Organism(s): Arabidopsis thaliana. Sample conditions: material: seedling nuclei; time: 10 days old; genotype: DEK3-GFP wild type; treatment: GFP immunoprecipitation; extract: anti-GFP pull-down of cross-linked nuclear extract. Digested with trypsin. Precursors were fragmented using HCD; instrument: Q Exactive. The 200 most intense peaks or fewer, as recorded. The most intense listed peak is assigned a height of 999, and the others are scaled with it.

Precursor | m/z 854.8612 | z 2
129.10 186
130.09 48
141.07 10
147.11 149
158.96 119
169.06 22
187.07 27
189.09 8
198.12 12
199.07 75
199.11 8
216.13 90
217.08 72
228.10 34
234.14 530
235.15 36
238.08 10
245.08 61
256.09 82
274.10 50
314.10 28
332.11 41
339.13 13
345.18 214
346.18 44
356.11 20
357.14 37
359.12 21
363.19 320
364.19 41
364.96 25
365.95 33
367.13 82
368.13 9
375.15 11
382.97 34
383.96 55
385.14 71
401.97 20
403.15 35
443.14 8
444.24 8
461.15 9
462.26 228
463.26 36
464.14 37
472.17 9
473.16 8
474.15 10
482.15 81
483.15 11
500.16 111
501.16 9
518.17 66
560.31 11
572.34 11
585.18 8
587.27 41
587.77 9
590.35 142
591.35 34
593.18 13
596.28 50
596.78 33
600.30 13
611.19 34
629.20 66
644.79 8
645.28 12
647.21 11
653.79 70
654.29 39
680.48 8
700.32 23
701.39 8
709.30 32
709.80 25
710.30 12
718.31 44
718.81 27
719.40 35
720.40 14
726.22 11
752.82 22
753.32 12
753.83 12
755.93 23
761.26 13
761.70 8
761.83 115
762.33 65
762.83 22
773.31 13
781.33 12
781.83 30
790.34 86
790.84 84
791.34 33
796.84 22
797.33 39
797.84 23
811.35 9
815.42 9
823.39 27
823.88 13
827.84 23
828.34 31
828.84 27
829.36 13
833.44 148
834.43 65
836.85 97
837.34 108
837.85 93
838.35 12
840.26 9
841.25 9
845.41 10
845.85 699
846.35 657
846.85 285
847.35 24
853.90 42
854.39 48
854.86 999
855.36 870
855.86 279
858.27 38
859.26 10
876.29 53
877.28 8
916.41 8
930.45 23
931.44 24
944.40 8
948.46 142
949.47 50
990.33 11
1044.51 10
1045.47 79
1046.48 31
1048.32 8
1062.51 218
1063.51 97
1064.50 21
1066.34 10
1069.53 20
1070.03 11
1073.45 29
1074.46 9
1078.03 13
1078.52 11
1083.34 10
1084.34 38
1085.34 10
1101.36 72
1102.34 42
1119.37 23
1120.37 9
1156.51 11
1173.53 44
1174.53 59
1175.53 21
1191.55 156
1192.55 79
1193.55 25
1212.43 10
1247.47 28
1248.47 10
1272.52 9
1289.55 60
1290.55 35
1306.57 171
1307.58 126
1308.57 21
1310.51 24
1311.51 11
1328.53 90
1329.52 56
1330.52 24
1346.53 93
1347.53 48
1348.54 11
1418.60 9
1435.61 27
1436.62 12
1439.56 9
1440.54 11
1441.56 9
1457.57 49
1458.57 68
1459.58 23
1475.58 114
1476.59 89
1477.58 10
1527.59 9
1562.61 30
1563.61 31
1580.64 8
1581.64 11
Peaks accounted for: {"147.11": "y1", "234.14": "y2", "363.19": "y3", "462.26": "y4", "590.35": "y5", "719.40": "y6", "833.44": "y7", "948.46": "y8", "1062.51": "y9", "1191.55": "y10", "596.28": "y10^2", "1306.57": "y11", "653.79": "y11^2", "1435.61": "y12", "718.31": "y12^2", "761.83": "y13^2", "790.34": "y14^2", "187.07": "b2", "274.10": "b3", "403.15": "b4", "518.17": "b5", "647.21": "b6", "761.26": "b7", "876.29": "b8", "990.33": "b9", "1119.37": "b10", "1247.47": "b11", "1346.53": "b12", "1475.58": "b13", "1562.61": "b14", "129.10": "y1-H2O", "130.09": "y1-NH3", "216.13": "y2-H2O", "345.18": "y3-H2O", "444.24": "y4-H2O", "572.34": "y5-H2O", "701.39": "y6-H2O", "815.42": "y7-H2O", "930.45": "y8-H2O", "931.44": "y8-NH3", "1045.47": "y9-NH3", "1173.53": "y10-H2O", "1174.53": "y10-NH3", "587.27": "y10-H2O^2", "1289.55": "y11-NH3", "644.79": "y11-H2O^2", "645.28": "y11-NH3^2", "1418.60": "y12-NH3", "709.30": "y12-H2O^2", "752.82": "y13-H2O^2", "781.83": "y14-NH3^2", "169.06": "b2-H2O", "256.09": "b3-H2O", "385.14": "b4-H2O", "500.16": "b5-H2O", "629.20": "b6-H2O", "858.27": "b8-H2O", "859.26": "b8-NH3", "1101.36": "b10-H2O", "1102.34": "b10-NH3", "1328.53": "b12-H2O", "1457.57": "b13-H2O", "375.15": "a4", "845.85": "parent-H2O^2", "854.86": "parent^2", "189.09": "internal SE-CO", "199.07": "internal SE-H2O", "217.08": "internal SE", "245.08": "internal ED", "314.10": "internal SED-H2O", "332.11": "internal SED", "359.12": "internal DEN", "461.15": "internal SEDE", "473.16": "internal ENDN", "474.15": "internal DEND", "235.15": "y2 iso1", "346.18": "y3-H2O iso1", "364.19": "y3 iso1", "463.26": "y4 iso1", "501.16": "b5-H2O iso1", "587.77": "y10-H2O^2 iso1", "591.35": "y5 iso1", "596.78": "y10^2 iso1", "654.29": "y11^2 iso1", "709.80": "y12-H2O^2 iso1", "710.30": "y12-H2O^2 iso2", "718.81": "y12^2 iso1", "720.40": "y6 iso1", "753.32": "y13-H2O^2 iso1", "753.83": "y13-H2O^2 iso2", "762.33": "y13^2 iso1", "762.83": "y13^2 iso2", "790.84": "y14^2 iso1", "791.34": "y14^2 iso2", "834.43": "y7 iso1", "846.35": "parent-H2O^2 iso1", "846.85": "parent-H2O^2 iso2", "855.36": "parent^2 iso1", "855.86": "parent^2 iso2", "949.47": "y8 iso1", "1046.48": "y9-NH3 iso1", "1063.51": "y9 iso1", "1120.37": "b10 iso1", "1175.53": "y10-NH3 iso1", "1192.55": "y10 iso1", "1193.55": "y10 iso2", "1248.47": "b11 iso1", "1290.55": "y11-NH3 iso1", "1307.58": "y11 iso1", "1308.57": "y11 iso2", "1347.53": "b12 iso1", "1348.54": "b12 iso2", "1436.62": "y12 iso1", "1458.57": "b13-H2O iso1", "1476.59": "b13 iso1", "1477.58": "b13 iso2", "1563.61": "b14 iso1"}
Ranking:
1. EGSEDENDNEKVESK - high
Elemental formula: C66H105N19O34 | Calculated monoisotopic mass: 1707.7071 Da | Cleavages seen: 14 of 14 | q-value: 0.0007 | Order not fixed by the main ion series: none